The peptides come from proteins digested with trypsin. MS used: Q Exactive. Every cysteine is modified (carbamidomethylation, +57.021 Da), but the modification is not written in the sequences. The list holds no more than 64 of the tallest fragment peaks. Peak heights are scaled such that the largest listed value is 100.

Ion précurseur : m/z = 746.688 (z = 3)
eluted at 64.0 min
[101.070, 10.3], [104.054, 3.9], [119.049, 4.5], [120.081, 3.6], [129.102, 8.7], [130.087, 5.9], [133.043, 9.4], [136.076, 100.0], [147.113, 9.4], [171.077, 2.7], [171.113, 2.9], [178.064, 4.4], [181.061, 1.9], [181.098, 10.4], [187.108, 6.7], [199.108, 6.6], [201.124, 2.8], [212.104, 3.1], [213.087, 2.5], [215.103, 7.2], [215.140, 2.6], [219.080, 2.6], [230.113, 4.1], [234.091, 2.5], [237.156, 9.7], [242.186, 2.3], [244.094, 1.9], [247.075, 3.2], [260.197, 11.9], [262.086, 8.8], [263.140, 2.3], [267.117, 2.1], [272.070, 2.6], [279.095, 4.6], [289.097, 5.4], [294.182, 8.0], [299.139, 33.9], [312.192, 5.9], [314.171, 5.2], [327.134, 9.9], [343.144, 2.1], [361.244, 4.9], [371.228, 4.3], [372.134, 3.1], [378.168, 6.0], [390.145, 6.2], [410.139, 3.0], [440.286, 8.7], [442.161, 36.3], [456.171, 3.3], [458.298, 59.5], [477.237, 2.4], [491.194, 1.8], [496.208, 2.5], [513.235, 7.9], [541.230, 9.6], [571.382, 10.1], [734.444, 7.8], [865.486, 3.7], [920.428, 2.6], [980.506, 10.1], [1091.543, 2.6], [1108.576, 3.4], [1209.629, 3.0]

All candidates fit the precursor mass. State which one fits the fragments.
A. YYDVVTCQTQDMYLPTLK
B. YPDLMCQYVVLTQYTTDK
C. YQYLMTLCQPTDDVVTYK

Select A (YYDVVTCQTQDMYLPTLK). Matched fragment ions of the b and y series: 13 for A, 1 for B and 1 for C.

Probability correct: 0.99
Peak identities: 136.076 = Y immonium, 458.298 = y4, 442.161 = b3, 299.139 = a2, 260.197 = y2, 181.098 = internal PT-18, 101.070 = Q immonium, 980.506 = y8, 571.382 = y5, 327.134 = b2, 541.230 = b4, 133.043 = C(cam) immonium, 147.113 = y1, 262.086 = internal TC, 129.102 = y1-18, 440.286 = y4-18, 294.182 = internal LPT-18, 513.235 = a4, 734.444 = y6, 215.103 = internal DV, 187.108 = internal DV-28, 199.108 = internal PT, 390.145 = internal TCQ, 378.168 = internal YDV, 130.087 = y1-17, 312.192 = internal LPT, 289.097 = internal CQ, 314.171 = internal DVV, 361.244 = y3, 279.095 = internal YD, 230.113 = internal QT, 104.054 = M immonium, 865.486 = y7, 1108.576 = y9, 247.075 = internal DM, 212.104 = internal QT-18, 372.134 = internal TCQ-18, 410.139 = internal DMY, 1209.629 = y10, 171.113 = internal PT-28, 201.124 = internal VT, 1091.543 = y9-17, 215.140 = internal TL, 219.080 = internal DM-28, 234.091 = internal TC-28, 477.237 = internal YDVV, 242.186 = y2-18, 244.094 = internal QD, 491.194 = internal TCQT